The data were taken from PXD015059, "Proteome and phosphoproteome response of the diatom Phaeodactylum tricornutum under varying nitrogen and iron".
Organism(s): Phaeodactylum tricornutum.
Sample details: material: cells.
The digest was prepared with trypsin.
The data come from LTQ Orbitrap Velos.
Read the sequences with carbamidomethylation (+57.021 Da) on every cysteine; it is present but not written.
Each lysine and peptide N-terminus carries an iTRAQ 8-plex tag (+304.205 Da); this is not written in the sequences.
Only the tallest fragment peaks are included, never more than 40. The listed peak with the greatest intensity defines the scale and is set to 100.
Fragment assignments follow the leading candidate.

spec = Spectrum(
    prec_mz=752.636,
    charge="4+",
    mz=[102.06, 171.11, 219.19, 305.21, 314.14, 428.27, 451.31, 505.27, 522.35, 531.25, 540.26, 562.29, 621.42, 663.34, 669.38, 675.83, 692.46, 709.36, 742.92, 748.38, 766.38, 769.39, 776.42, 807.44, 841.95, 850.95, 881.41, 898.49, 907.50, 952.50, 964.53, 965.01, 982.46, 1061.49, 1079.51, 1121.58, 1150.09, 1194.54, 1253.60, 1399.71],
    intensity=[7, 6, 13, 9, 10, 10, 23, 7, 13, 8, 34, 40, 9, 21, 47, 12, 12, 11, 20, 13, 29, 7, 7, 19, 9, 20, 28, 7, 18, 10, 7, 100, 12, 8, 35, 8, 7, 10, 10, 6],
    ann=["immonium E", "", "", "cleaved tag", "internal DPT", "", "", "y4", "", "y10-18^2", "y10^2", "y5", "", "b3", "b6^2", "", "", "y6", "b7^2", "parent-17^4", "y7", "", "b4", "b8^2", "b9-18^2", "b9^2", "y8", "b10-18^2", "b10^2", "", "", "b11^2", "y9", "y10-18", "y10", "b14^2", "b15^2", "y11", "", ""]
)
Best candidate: GWDIEKFESLDPTDGFGTQTR
Estimated probability: 99%
Calculated monoisotopic mass: 3006.5184 Da | Matched intensity: 80% | Bond coverage: 14 of 20 | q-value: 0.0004 | Protein's organism: Phaeodactylum tricornutum | Neutral mass: 3006.515 Da | Stretches of unproven order: G1-D3, E5-K6, T18-R21